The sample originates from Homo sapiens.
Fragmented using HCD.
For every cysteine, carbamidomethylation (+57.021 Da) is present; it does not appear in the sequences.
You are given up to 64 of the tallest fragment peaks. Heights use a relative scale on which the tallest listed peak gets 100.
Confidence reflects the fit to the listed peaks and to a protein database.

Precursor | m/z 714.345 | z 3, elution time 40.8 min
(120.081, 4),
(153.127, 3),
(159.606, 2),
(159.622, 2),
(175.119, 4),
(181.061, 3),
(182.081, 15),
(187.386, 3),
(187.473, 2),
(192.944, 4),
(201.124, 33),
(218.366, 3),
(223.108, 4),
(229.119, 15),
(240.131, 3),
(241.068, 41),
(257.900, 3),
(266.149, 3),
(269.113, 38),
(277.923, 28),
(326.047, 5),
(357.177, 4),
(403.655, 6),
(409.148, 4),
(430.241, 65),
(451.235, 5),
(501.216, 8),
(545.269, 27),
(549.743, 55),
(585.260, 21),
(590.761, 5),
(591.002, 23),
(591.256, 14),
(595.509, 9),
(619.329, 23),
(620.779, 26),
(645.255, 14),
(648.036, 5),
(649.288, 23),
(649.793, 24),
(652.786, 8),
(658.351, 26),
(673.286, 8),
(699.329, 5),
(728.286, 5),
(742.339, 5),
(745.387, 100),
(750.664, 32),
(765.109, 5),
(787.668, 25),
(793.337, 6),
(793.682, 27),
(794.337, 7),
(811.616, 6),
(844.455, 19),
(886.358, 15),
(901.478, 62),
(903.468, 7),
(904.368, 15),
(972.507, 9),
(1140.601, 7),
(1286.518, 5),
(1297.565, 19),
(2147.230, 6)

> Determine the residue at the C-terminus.
R, that is, arginine.

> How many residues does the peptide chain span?
It contains 22 residues.

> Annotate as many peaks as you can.
175.119: y1
430.241: y4
545.269: y5
658.351: y6
745.387: y7
844.455: y8
901.478: y9
451.235: y9++
972.507: y10
1140.601: y12
619.329: y13++
645.255: b6
904.368: b9
1297.565: b14
728.286: b7-H2O
886.358: b9-H2O
201.124: SL internal
229.119: LD internal
266.149: PPA internal
357.177: TTGP internal

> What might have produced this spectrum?
- SPMEEATTGPPAAGVSLDPSAR - very high

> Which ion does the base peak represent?
The ion y7 gives the peak at m/z 745.387; it corresponds to the last 7 residues (SLDPSAR), charge 1+.